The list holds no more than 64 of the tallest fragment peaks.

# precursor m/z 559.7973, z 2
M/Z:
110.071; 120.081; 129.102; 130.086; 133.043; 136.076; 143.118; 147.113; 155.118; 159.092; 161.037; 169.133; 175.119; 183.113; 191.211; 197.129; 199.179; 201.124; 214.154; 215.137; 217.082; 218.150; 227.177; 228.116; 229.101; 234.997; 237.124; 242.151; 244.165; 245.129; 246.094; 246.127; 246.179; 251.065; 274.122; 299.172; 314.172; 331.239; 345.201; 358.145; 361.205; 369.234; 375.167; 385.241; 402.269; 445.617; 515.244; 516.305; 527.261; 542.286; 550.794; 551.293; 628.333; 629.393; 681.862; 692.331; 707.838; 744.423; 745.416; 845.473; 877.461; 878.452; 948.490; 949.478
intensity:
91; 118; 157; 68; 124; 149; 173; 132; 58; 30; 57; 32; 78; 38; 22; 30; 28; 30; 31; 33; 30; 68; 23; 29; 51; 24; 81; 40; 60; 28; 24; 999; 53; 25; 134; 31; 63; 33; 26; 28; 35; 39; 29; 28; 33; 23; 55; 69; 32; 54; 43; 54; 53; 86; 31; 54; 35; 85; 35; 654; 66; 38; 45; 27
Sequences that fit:
- C[Carbamidomethyl]ITDLNALAK (prob. 99%)
Modifications: carbamidomethylation on C1
Elemental formula: C47H83N13O16S
Theoretical neutral mass: 1117.5801 Da
Precursor mass error: -0.1 ppm
Share of listed intensity explained: 59%
Interpreted peaks: {"129.102": "y1-H2O", "130.086": "y1-NH3", "133.043": "a1", "147.113": "y1", "197.129": "internal IT-H2O", "201.124": "y2-NH3", "215.137": "internal IT", "217.082": "internal TD", "218.150": "y2", "246.127": "a2", "274.122": "b2", "299.172": "internal LNA", "331.239": "y3", "375.167": "b3", "385.241": "y4-NH3", "402.269": "y4", "516.305": "y5", "550.794": "p-H2O++", "551.293": "p-NH3++", "629.393": "y6", "744.423": "y7", "845.473": "y8"}

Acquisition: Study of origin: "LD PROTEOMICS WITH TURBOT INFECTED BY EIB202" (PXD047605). Source organism: Scophthalmus maximus. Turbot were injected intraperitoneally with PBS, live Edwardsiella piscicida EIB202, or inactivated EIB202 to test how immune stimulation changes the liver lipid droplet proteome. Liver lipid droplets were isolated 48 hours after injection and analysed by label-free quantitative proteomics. The digest was prepared with trypsin. Precursors were fragmented using HCD; instrument: Q Exactive HF.